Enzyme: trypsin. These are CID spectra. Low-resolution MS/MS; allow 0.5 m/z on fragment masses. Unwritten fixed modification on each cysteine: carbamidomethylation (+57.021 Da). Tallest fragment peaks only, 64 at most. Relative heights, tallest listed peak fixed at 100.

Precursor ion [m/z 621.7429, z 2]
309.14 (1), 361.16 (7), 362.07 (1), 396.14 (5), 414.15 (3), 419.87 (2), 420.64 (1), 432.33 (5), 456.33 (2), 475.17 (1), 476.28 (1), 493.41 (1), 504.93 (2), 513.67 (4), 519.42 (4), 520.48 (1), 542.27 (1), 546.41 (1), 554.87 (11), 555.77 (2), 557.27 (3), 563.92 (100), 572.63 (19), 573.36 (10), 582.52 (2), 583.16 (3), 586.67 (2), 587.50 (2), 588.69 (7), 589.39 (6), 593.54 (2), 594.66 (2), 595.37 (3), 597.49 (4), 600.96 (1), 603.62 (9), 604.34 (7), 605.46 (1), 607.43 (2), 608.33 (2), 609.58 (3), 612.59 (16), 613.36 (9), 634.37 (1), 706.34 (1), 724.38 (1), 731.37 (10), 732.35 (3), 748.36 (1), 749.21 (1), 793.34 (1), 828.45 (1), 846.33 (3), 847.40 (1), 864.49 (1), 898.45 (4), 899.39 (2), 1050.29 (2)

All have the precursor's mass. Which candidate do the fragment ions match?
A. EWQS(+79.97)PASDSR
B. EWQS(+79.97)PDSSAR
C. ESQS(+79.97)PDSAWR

Answer: C
b and y ions matched in the spectrum: 1 for A, 2 for B and 10 for C.

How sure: 98%
Ions assigned: y2 at 361.16 | y3 at 432.33 | y4 at 519.42 | y6 at 731.37 | y7 at 898.45 | y9^2 at 557.27 | b4-H3PO4 at 414.15 | precursor-H3PO4^2 at 572.63 | precursor-H2O^2 at 612.59 | y2 M+1 at 362.07 | y4 M+1 at 520.48 | y6 M+1 at 732.35 | y7 M+1 at 899.39